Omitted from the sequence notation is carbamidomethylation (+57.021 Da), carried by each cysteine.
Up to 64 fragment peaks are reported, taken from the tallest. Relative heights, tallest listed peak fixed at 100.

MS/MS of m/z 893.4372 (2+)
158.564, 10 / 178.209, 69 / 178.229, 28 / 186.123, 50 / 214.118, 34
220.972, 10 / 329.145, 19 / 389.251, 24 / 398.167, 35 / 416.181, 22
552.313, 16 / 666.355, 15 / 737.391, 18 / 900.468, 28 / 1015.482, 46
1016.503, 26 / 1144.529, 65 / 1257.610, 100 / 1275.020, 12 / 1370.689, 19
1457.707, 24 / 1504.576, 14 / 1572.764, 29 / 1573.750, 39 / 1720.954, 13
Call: NVDSILEDYANYK(+114.04)K (strong, 95%)
Mass error: +1.0 ppm
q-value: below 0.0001
Protein match: Mortality factor 4-like protein 1 (MORF4L1, Q9UBU8)
Observed mass: 1784.860 Da
Order taken from the database: N1-V2, K13-K14
Ions assigned: a2 at 186.123, b2 at 214.118, b3 at 329.145, y2 at 389.251, b4-H2O at 398.167, b4 at 416.181, y3 at 552.313, y4 at 666.355, y5 at 737.391, y6 at 900.468, y7 at 1015.482, y8 at 1144.529, y9 at 1257.610, y10 at 1370.689, y11 at 1457.707, y12 at 1572.764

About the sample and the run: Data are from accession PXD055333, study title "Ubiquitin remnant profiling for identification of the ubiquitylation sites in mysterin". The sample was prepared from Homo sapiens. Sample conditions: strain: HEK293T; material: cells; genotype: mysterin RZ finger mutant (H4509A) overexpression; extract: K-ε-GG ubiquitin remnant peptide enrichment. Protease: trypsin. Fragment spectra were generated by HCD and measured on Orbitrap Fusion Lumos.